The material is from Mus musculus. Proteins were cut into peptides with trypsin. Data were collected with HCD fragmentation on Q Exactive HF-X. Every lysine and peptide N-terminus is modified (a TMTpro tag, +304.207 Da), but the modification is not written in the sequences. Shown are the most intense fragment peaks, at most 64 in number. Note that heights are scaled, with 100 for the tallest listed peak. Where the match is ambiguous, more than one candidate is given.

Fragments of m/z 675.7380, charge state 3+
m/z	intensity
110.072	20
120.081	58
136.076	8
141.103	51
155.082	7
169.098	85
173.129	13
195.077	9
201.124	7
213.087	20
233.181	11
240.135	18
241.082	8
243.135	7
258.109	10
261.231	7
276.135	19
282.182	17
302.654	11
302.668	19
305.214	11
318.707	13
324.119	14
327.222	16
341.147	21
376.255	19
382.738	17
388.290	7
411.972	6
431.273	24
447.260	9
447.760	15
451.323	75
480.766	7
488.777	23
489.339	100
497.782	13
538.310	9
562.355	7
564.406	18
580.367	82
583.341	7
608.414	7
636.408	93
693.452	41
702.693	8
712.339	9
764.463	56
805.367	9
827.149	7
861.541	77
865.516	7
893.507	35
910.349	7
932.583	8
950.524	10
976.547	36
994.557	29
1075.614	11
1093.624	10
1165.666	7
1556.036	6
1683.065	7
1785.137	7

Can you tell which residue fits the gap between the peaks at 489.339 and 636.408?
The gap is 147.069, which matches phenylalanine (F), residue mass 147.068.

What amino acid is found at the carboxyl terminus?
The residue is lysine (K).

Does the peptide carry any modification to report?
None to report.

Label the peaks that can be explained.
120.081 F immonium
141.103 int AP-CO
169.098 int AP
173.129 int TV-CO
201.124 int TV
240.135 int APA
243.135 int IE
258.109 int QE
276.135 int FQ
282.182 int PAI
305.214 tag ion
376.255 b(1)+
431.273 y(5)++
451.323 y(1)+
489.339 b(2)+
562.355 y(2)-H2O+
580.367 y(2)+
608.414 a(3)+
636.408 b(3)+
693.452 y(3)+
764.463 b(4)+
861.541 y(5)+
865.516 a(5)+
893.507 b(5)+
932.583 y(6)+
976.547 b(6)-H2O+
994.557 b(6)+
1075.614 b(7)-H2O+
1093.624 b(7)+

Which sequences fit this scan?
ALFQETVAPAIEK
Match confidence: 0.99

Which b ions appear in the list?
b1, b2, b3, b4, b5, b6 and b7.

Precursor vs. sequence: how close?
Theory gives m/z 675.7341; the error is then +5.8 ppm.

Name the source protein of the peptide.
Large ribosomal subunit protein mL41 (Mrpl41, Q9CQN7), residues 88 to 100.

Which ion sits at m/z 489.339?
That peak, m/z 489.339, is b(2)+: the first 2 residues (AL), charge 1+.